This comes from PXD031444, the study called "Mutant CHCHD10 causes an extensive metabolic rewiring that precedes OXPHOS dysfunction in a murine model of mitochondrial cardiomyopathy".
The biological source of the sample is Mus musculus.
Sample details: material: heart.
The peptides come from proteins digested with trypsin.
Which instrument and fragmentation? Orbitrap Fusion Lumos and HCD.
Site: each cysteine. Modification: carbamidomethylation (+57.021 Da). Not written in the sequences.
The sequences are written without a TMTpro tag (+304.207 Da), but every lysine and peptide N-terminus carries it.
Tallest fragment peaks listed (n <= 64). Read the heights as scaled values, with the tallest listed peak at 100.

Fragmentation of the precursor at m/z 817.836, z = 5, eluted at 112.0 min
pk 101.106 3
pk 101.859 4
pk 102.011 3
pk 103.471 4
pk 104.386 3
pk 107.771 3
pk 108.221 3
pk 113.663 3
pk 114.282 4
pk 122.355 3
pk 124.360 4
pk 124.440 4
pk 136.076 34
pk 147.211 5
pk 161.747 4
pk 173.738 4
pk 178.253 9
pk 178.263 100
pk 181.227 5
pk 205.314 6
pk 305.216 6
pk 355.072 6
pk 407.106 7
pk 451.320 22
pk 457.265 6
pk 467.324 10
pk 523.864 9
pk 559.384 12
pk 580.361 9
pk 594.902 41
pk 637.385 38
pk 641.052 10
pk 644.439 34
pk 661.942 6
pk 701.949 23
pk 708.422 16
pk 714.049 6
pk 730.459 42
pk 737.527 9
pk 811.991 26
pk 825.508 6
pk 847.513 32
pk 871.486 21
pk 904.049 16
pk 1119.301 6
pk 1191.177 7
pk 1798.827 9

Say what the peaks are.
451.320 -> y1, 580.361 -> y2, 637.385 -> y3, 708.422 -> y4, 871.486 -> y5, 467.324 -> b3 2+, 523.864 -> b4 2+, 559.384 -> b5 2+, 594.902 -> b6 2+, 644.439 -> b7 2+, 701.949 -> b8 2+, 730.459 -> b9 2+, 811.991 -> b10 2+, 847.513 -> b11 2+, 904.049 -> b12 2+, 407.106 -> int. MCD, 136.076 -> imm(Y), 305.216 -> cleaved tag

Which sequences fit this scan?
* KPVIAAVN(deam)GYALGGGCELAMMCDIIYAGEK (confidence 98%)

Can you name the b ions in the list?
b3, b4, b5, b6, b7, b8, b9, b10, b11 and b12.

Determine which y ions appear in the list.
y1, y2, y3, y4 and y5.